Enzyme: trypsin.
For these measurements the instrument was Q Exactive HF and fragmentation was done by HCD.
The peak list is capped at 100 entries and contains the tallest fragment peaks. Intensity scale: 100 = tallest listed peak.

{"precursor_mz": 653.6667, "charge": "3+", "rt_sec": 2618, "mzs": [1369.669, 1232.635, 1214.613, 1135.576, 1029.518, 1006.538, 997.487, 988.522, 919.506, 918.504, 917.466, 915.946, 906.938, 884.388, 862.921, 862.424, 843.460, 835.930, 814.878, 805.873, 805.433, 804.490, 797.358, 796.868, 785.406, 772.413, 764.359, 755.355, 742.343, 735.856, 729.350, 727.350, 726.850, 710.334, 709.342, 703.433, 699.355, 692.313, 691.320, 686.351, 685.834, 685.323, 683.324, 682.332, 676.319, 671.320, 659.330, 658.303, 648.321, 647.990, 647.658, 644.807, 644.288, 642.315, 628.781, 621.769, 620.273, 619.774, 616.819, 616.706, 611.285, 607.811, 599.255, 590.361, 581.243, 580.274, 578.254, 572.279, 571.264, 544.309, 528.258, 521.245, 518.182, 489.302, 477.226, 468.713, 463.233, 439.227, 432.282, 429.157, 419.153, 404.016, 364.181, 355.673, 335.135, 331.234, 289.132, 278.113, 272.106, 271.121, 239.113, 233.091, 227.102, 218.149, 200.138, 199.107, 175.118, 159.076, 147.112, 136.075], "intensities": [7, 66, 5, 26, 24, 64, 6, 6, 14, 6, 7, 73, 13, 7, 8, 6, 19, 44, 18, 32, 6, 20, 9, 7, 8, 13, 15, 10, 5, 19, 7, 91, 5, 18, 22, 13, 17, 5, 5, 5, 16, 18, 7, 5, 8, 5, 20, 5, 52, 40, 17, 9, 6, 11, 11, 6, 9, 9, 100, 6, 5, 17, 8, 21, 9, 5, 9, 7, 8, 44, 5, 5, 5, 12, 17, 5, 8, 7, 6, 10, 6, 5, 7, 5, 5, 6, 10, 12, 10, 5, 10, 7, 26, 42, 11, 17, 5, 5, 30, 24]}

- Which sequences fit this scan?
  KC(+57.02)TVTHPESDTLTGTIAK
Confidence in the match: 0.99
Alternative assignments: none close

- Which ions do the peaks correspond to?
  147.112 is y1, 159.076 is int TG, 199.107 is int PE-CO, 200.138 is y2-H2O, 218.149 is y2, 227.102 is int PE, 239.113 is int TH, 271.121 is b2-H2O, 272.106 is b2-NH3, 289.132 is b2, 331.234 is y3, 364.181 is b6++, 429.157 is int PESD, 432.282 is y4, 439.227 is int TVTH, 468.713 is b8-NH3++, 477.226 is b8++, 489.302 is y5, 572.279 is b5-H2O, 578.254 is b10++, 607.811 is y12-H2O++, 616.819 is y12++, 619.774 is b11-H2O++, 620.273 is b11-NH3++, 628.781 is b11++, 647.658 is parent-H2O+++, 647.990 is parent-NH3+++, 648.321 is parent-NH3+++ isotope, 676.319 is b12-H2O++, 685.323 is b12++, 699.355 is a6, 703.433 is y7, 709.342 is b6-H2O, 710.334 is b6-NH3, 726.850 is b13-H2O++, 727.350 is b6, 735.856 is b13++, 755.355 is b14-H2O++, 764.359 is b14++, 785.406 is y15++, 804.490 is y8, 805.873 is b15-H2O++, 814.878 is b15++, 835.930 is y16++, 862.424 is b16-H2O++, 862.921 is b16-NH3++, 906.938 is b17++, 915.946 is y17++, 919.506 is y9, 988.522 is y10-H2O, 1006.538 is y10, 1135.576 is y11, 1214.613 is y12-H2O, 1232.635 is y12